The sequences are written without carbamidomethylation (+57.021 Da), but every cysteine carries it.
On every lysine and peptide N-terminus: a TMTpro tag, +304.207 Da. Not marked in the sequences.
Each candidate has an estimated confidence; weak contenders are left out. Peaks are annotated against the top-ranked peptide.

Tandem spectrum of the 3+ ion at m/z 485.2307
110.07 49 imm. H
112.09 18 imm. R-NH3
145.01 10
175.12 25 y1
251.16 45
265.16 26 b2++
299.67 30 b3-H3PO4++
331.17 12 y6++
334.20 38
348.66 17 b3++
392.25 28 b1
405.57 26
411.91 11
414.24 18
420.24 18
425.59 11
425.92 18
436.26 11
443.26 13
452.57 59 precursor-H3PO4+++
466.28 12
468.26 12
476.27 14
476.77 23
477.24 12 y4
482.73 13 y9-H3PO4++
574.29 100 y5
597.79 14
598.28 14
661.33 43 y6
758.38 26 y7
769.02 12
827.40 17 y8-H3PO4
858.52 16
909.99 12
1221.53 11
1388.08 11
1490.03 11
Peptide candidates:
  SHS[+79.9663]PSPSQSR | very strong
Modified residues: phosphorylation on S3
Explained intensity: 56%
Bond coverage: 7 of 9
Taxon: Homo sapiens
Measured neutral mass: 1452.670 Da

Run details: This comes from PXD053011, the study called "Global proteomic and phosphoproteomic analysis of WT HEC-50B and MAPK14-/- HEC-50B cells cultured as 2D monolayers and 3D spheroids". Sample origin: Homo sapiens. Experimental condition: strain: HEC-50B; material: cells; time: 12 days culture; extract: phosphopeptides (Fe-NTA enrichment); mixed conditions: wild type and MAPK14 knockout, 2D monolayer and 3D spheroid; fraction: 4. The peptides result from digestion with trypsin. Instrument and fragmentation method: Orbitrap Exploris 480, HCD.